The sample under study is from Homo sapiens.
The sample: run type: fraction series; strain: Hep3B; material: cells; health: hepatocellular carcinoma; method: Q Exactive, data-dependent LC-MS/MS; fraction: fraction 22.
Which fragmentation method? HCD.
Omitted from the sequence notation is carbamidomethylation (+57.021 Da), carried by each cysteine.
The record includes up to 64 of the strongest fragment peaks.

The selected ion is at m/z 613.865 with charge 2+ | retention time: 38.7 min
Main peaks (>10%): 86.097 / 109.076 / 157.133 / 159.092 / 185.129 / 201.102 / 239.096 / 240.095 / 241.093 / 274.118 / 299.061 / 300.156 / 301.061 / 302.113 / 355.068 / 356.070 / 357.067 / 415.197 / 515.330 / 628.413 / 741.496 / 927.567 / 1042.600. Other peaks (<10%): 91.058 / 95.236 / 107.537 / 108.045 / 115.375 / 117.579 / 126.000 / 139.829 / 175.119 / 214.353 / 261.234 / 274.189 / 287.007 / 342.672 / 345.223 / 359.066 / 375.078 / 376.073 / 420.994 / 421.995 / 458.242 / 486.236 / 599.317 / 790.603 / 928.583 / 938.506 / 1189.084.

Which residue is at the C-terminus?
Arginine (R)

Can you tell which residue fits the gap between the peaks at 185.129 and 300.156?
Peak-to-peak difference 115.027; matches aspartate (D), residue mass 115.027.

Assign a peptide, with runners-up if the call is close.
1. AIDWLLGLAVR 0.99

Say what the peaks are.
175.119 (y1), 274.189 (y2), 345.223 (y3), 515.330 (y5), 628.413 (y6), 741.496 (y7), 927.567 (y8), 1042.600 (y9), 185.129 (b2), 300.156 (b3), 486.236 (b4), 599.317 (b5), 157.133 (a2), 458.242 (a4), 274.118 (DW-CO internal), 302.113 (DW internal), 415.197 (IDW internal), 86.097 (L/I immonium), 159.092 (W immonium)

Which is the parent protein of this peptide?
RNA transcription, translation and transport factor protein (RTRAF, Q9Y224), residues 79 to 89.

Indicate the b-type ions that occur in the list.
b2, b3, b4 and b5.

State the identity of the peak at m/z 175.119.
At m/z 175.119 the ion is y1, which denotes the last residue (R), charge 1+.